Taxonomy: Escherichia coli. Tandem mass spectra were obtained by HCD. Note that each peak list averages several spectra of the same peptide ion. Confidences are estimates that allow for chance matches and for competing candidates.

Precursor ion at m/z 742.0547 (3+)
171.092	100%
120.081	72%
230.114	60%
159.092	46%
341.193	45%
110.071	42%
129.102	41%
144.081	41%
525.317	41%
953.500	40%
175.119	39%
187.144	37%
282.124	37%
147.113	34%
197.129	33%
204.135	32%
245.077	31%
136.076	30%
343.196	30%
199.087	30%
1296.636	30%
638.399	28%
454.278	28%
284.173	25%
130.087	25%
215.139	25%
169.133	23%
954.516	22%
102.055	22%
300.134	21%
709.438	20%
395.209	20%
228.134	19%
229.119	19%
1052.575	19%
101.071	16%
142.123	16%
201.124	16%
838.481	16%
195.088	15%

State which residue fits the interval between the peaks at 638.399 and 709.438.
For a gap of 71.039, the match is alanine (A), with residue mass 71.037.

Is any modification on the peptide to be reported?
Yes, the peptide has carboxymethylation on W3.

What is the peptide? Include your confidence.
LTW(cm)TQLLEEVDEALALGHK
Reliability: 99%

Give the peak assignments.
147.11 is y1, 284.17 is y2, 341.19 is y3, 454.28 is y4, 525.32 is y5, 638.40 is y6, 709.44 is y7, 838.48 is y8, 953.50 is y9, 1052.58 is y10, 215.14 is b2, 129.10 is y1-18, 130.09 is y1-17, 197.13 is b2-18, 187.14 is a2, 343.20 is internal TQL, 101.07 is imm. Q, 102.06 is imm. E, 110.07 is imm. H, 159.09 is imm. W, 954.52 is y9 iso1

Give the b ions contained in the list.
b2.

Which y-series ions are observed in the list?
y1, y2, y3, y4, y5, y6, y7, y8, y9 and y10.

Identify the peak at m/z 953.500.
m/z 953.500, ion y9, the last 9 residues (DEALALGHK), charge 1+.